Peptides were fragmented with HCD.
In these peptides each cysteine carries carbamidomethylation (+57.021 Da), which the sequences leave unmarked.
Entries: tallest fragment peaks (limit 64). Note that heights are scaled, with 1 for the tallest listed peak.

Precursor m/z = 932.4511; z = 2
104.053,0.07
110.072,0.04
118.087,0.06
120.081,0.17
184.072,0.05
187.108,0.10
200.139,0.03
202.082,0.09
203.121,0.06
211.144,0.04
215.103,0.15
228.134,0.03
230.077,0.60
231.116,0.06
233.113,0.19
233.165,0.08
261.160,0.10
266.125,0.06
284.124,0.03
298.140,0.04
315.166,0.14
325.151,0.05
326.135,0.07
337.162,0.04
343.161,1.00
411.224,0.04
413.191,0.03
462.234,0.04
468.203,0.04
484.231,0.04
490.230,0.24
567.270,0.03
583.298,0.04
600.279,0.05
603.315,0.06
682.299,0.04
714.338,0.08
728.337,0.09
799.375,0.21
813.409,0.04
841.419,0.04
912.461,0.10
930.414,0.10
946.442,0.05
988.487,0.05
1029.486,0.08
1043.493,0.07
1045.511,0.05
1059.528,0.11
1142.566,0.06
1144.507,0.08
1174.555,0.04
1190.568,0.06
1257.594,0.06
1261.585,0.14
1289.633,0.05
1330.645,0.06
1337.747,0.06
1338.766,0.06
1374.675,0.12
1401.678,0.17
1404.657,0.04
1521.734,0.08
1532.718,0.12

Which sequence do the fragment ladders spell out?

Precursor m/z 932.4511, charge 2+, neutral mass 1862.888 Da.

Take water plus a proton (19.018) as the start and read the y series from the C-terminus:
y1 118.087: +99.069 = V
y2 233.113: +115.026 = D
y 799.375: +566.262 = a gap that this step does not resolve
y 946.442: +147.067 = F
y 1045.511: +99.069 = V
y 1174.555: +129.044 = E
y 1261.585: +87.030 = S
y 1374.675: +113.090 = L/I
y 1521.734: +147.059 = F
From the last y ion to the whole peptide (MH+): 342.16 = possibly R + W

Starting from a proton (1.007), the b series reads from the N-terminus:
b2 230.077: +229.070 = possibly D + N
b3 343.161: +113.084 = L/I
b4 490.230: +147.069 = F
b5 603.315: +113.085 = L/I
b 1330.645: +727.330 = a gap that this step does not resolve
b 1401.678: +71.033 = A
b 1532.718: +131.040 = M
Going from the last b ion to the whole peptide (MH+ minus water): 313.17 = a gap that this step does not resolve

b 1330.645 plus y 799.375 differs from the neutral mass plus two protons by 265.12 = possibly H + Q
b 1532.718 plus y 233.113 differs from the neutral mass plus two protons by 99.07 = V

Putting the steps together: <gap 229.070>LFLSEVF<gap 265.12>AMVDV. This is not a full sequence. Read L as L or I.

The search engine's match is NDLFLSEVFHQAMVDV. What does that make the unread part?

229.070 = ND (calculated 229.070)
265.12 = HQ (calculated 265.117)
Peptide mass: 1862.887 Da (calculated).

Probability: 99%
Ion assignments: imm. M = 104.053; imm. H = 110.072; y1 = 118.087; imm. F = 120.081; a2 = 202.082; int(MV-CO) = 203.121; y2-H2O = 215.103; b2 = 230.077; int(MV) = 231.116; y2 = 233.113; int(LF-CO) = 233.165; int(LF) = 261.160; int(HQ) = 266.125; a3 = 315.166; b3-H2O = 325.151; b3-NH3 = 326.135; int(HQA) = 337.162; b3 = 343.161; int(FHQ) = 413.191; a4 = 462.234; int(HQAM) = 468.203; int(FHQA) = 484.231; b4 = 490.230; b5 = 603.315; y7 = 799.375; y8 = 946.442; y9 = 1045.511; y10 = 1174.555; y11 = 1261.585; b11 = 1330.645; y12 = 1374.675; b12 = 1401.678; y13 = 1521.734; b13 = 1532.718